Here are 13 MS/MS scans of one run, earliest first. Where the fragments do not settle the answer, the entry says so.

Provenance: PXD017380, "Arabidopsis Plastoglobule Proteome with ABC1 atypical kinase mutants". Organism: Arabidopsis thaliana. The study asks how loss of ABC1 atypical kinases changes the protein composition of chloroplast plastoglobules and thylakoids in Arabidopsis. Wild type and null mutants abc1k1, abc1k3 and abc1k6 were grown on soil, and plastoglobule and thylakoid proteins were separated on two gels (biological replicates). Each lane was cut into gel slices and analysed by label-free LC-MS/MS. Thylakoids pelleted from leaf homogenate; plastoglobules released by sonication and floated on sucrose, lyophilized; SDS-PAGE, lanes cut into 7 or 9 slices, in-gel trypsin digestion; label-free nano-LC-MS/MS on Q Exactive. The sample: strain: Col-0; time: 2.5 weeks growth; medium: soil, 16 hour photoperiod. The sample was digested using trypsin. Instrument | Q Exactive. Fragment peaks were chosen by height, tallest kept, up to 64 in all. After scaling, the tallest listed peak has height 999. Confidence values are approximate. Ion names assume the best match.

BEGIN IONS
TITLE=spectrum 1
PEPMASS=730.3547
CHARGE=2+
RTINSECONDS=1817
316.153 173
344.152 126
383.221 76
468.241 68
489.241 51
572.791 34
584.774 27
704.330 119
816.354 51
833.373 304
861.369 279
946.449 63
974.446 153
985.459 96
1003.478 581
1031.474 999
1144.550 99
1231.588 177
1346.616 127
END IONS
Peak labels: 489.241: y4; 704.330: y6 +NT; 833.373: y7 +E; 946.449: y8 +L; 1003.478: y9 +G; 1231.588: y11 +S[Formyl]I; 1346.616: y12 +D; 816.354: y7-NH3; 985.459: y9-H2O; 316.153: a3
Rank 1: LDS[Formyl]IGLENTEANR
Confidence: 0.45
Close rivals: LDSIGLENT[Formyl]EANR [0.05]

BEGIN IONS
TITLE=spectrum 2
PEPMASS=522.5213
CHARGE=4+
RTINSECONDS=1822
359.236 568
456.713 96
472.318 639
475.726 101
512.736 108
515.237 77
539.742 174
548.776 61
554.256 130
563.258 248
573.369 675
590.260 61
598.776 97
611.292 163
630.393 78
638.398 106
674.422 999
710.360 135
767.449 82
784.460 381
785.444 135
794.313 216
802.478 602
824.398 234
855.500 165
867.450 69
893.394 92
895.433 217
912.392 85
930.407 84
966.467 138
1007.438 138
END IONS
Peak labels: 359.236: y3 +LAR; 472.318: y4 +L; 573.369: y5 +T; 674.422: y6 +T; 802.478: y7 +Q; 590.260: b5; 930.407: b8 +PEN; 515.237: b9^2+ +V; 784.460: y7-H2O; 785.444: y7-NH3; 855.500: y8-H2O; 912.392: b8-H2O; 563.258: b10-H2O^2+; 598.776: b11-H2O^2+; 554.256: int(PENVN)
Rank 1: TW[Dioxidation]GGRPENVNAAQTTLLAR
Confidence: 0.35

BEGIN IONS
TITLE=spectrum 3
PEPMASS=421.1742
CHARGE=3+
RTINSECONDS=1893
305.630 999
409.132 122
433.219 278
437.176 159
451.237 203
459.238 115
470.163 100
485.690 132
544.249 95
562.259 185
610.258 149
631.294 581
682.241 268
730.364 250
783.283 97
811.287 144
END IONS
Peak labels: 451.237: y3 +EFR; 437.176: y7^2+; 485.690: y8^2+ +P; 682.241: b7; 811.287: b8 +E; 433.219: y3-H2O; 562.259: y4-H2O
Rank 1: SGFPGPDEEFR, carrying an aluminium ion in place of three protons (+23.958 Da) at an undetermined site
Confidence: 0.40

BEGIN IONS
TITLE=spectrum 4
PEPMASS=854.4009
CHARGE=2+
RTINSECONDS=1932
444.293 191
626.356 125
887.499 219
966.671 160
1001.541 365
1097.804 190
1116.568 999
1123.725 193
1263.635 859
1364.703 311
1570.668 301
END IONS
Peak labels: 444.293: y4; 887.499: y8; 1001.541: y9 +N; 1116.568: y10 +D; 1263.635: y11 +F
Rank 1: NDNTFDNS[Formyl]TNIAVVR
Confidence: 0.25
Close rivals: NDNTFDNST[Formyl]NIAVVR [0.10]

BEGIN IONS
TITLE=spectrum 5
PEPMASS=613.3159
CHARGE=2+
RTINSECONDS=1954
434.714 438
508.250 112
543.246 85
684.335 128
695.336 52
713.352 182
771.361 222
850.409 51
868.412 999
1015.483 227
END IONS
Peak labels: 684.335: y7; 771.361: y8 +S; 868.412: y9 +P; 434.714: y9^2+; 1015.483: y10 +F; 508.250: y10^2+; 850.409: y9-H2O; 543.246: int(PSGSVD)
Rank 1: LPFPSGSVDAVH
Confidence: 0.90

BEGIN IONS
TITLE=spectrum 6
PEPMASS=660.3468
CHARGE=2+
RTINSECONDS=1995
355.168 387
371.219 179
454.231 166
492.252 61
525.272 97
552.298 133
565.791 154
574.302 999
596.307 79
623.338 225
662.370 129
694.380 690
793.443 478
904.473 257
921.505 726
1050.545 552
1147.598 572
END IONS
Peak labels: 552.298: y4; 623.338: y5 +A; 694.380: y6 +A; 793.443: y7 +V; 921.505: y8 +Q; 1050.545: y9 +E; 1147.598: y10 +P; 574.302: y10^2+; 904.473: y8-NH3; 565.791: y10-NH3^2+; 454.231: int(PEQV); 596.307: int(PEQVAA)
Rank 1: ATPEQVAAYT[Formyl]LK
Confidence: 0.85

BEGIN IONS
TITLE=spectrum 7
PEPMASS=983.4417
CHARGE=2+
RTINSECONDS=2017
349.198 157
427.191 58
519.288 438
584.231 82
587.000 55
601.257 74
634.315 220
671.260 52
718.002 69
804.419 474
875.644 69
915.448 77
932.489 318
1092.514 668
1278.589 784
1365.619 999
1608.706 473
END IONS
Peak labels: 519.288: y5; 634.315: y6 +D; 804.419: y8 +GL; 1092.514: y10 +C[Carbamidomethyl]Q; 1278.589: y11 +W; 1365.619: y12 +S; 1608.706: y14 +NE; 601.257: b6; 915.448: y9-NH3; 584.231: b6-NH3; 671.260: b7-NH3
Rank 1: VGSNNESWC[Carbamidomethyl]QGLDGLSSR
Confidence: 0.90

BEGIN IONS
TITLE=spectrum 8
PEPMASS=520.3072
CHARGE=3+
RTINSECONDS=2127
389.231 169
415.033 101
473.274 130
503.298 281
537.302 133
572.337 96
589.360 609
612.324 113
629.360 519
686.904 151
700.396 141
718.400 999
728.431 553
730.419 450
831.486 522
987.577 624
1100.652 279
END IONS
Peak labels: 589.360: y5; 718.400: y6 +E; 831.486: y7 +I; 987.577: y9 +GV; 1100.652: y10 +I; 686.904: y12^2+ +SK[Carbamidomethyl]; 730.419: y13^2+ +S; 572.337: b5; 629.360: b6 +G; 728.431: b7 +V; 700.396: y6-H2O; 612.324: b6-NH3; 473.274: int(SSK[Carbamidomethyl]I)
Rank 1: VSSK[Carbamidomethyl]IGVIESLLEK
Confidence: 0.75

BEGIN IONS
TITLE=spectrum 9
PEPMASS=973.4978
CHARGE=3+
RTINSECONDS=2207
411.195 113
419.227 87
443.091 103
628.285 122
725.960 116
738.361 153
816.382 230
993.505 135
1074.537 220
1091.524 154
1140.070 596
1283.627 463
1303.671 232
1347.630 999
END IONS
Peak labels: 816.382: y8; 1347.630: y13; 738.361: y14^2+ +K; 1074.537: y20^2+; 1140.070: y21^2+ +M; 1303.671: y24^2+ +NNV; 1283.627: y13-CH4SO
Rank 1: LAQNNVMFEGILLKPSM[Oxidation]VTPGAEATDR
Confidence: 0.55

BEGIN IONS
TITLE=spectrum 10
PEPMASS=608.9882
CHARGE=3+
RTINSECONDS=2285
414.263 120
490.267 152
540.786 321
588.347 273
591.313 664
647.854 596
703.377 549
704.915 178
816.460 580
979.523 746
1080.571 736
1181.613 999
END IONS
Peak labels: 588.347: y4; 703.377: y5 +D; 816.460: y6 +L; 979.523: y7 +Y; 490.267: y7^2+; 1080.571: y8 +T; 540.786: y8^2+; 1181.613: y9 +T; 591.313: y9^2+; 647.854: y10^2+ +L
Rank 1: GSSWLLTTYLDK[Carbamidomethyl]DLR
Confidence: 0.65

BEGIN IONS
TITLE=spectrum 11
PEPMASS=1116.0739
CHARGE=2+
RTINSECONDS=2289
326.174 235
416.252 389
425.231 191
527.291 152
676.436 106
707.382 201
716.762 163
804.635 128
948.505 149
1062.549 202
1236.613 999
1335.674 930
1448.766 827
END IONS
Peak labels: 416.252: y4; 707.382: y6 +YQ; 948.505: y9 +AAV; 1062.549: y10 +N; 1236.613: y11 +C[Propionamide]; 1335.674: y12 +V; 1448.766: y13 +L; 527.291: y5-NH3; 326.174: int(PLD)
Rank 1: TEQPLDVLVC[Propionamide]NAAVYQPTAK
Confidence: 0.40

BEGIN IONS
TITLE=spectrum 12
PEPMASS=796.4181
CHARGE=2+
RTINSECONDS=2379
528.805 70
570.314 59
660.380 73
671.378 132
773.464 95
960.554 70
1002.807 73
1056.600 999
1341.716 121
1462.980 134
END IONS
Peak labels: 660.380: y5; 773.464: y6 +I; 1056.600: y8 +PW; 528.805: y8^2+; 1341.716: y11 +PST; 671.378: y11^2+; 570.314: y9-H2O^2+
Rank 1: YSPSTPWIIRPFQ
Confidence: 0.90

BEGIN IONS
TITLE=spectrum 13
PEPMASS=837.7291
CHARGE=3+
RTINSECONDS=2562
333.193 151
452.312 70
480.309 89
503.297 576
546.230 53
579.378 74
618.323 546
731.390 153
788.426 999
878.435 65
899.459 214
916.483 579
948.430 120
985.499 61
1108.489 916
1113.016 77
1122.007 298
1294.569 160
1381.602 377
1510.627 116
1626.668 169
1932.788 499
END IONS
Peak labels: 333.193: y3 +ASR; 503.297: y5 +GL; 618.323: y6 +D; 788.426: y8 +GL; 916.483: y9 +Q; 1294.569: y11 +W[Dioxidation]C[Carbamidomethyl]; 1381.602: y12 +S; 1932.788: y17; 480.309: b5; 579.378: b6 +V; 899.459: y9-NH3; 1113.016: y20-NH3^2+
Rank 1: GLVPLVGSYDESW[Dioxidation]C[Carbamidomethyl]QGLDGLASR
Confidence: 0.40